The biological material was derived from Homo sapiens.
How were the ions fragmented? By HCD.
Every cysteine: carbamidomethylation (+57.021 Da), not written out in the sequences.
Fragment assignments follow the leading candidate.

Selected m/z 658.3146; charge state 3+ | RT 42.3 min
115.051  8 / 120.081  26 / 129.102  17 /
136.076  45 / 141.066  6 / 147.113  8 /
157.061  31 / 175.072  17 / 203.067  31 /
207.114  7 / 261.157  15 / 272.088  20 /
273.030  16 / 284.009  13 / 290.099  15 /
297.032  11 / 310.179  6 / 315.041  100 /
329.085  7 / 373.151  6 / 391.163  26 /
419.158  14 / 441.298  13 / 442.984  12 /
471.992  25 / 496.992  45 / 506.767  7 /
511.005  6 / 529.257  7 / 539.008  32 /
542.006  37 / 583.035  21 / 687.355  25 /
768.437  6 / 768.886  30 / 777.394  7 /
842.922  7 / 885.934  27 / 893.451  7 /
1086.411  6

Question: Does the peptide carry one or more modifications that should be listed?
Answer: No reportable modification.

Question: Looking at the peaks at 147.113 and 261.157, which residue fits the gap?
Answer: Observed 114.044, residue mass 114.043, matched to asparagine (N).

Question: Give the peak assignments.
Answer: immonium F 120.08 | y1-H2O 129.10 | immonium Y 136.08 | y1 147.11 | a2 175.07 | b2 203.07 | y2 261.16 | b3-H2O 272.09 | b3 290.10 | b4-H2O 419.16 | y4 529.26 | y11 2+ 687.36 | y12 2+ 768.89 | y14 2+ 885.93

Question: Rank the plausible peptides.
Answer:
#1 SDSFYFVDDRLVMHNK 0.99

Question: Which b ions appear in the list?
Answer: b2 and b3.